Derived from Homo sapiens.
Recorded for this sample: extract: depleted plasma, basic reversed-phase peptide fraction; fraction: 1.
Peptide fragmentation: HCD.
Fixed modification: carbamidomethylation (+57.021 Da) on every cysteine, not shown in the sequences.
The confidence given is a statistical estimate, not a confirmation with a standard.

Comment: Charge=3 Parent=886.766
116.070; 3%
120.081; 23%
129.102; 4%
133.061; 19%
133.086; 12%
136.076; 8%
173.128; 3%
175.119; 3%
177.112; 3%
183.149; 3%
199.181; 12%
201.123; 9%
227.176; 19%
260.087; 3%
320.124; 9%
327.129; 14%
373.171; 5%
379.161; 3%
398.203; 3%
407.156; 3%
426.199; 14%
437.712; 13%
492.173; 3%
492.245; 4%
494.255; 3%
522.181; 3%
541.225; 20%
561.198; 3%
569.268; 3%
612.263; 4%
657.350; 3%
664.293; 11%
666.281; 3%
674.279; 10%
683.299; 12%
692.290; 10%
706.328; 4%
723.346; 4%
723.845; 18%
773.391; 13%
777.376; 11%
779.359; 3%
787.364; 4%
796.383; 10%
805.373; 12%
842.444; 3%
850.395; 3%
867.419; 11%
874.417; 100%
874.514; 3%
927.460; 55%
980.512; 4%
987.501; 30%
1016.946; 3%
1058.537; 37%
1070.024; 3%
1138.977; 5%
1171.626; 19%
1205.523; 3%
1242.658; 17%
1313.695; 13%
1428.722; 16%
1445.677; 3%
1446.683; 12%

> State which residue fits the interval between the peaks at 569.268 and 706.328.
Gap of 137.060 observed, consistent with residue mass 137.059 for histidine (H).

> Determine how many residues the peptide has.
It has 26 residues.

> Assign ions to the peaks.
175.119,y1 +R
569.268,y5
706.328,y6 +H
874.417,y8 +PA
437.712,y8^2
987.501,y9 +L
494.255,y9^2
1058.537,y10 +A
1171.626,y11 +L
1242.658,y12 +A
1313.695,y13 +A
657.350,y13^2
1428.722,y14 +D
927.460,y18^2
1070.024,y21^2 +DGI
201.123,b2 +IS
373.171,b4 +DG
692.290,b7 +FDG
805.373,b8 +I
674.279,b7-H2O
787.364,b8-H2O
173.128,a2
664.293,a7
777.376,a8
260.087,int SDG
320.124,int DGF
327.129,int PDN
407.156,int SDGF
426.199,int PDNV
541.225,int PDNVD
612.263,int PDNVDA
120.081,immonium F
136.076,immonium Y

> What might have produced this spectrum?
{"ISDGFDGIPDNVDAALALPAHSYSGR": "99%"}